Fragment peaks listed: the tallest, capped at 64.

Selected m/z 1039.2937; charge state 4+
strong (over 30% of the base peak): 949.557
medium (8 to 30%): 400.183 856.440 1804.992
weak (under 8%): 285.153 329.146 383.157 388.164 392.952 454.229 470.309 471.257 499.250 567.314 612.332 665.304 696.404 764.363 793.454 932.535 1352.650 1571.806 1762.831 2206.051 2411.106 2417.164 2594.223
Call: AVNDVIC[Carbamidomethyl]QVGQVNHEVSTQTGIPSTISVGVDPRPEVPVR 0.60
Measured neutral mass: 4153.146 Da
Identified fragments:
* 285.153 = b3
* 329.146 = int VND
* 383.157 = b4-NH3
* 388.164 = int C[Carbamidomethyl]QV
* 400.183 = b4
* 470.309 = y4
* 471.257 = a5
* 499.250 = b5
* 612.332 = b6
* 696.404 = y6
* 932.535 = y8-NH3
* 949.557 = y8
* 1804.992 = y17

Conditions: The specimen is from Schistosoma mansoni. Sample conditions: material: esophageal fragment; time: adult, 45 days after mouse infection. Cleavage enzyme: trypsin.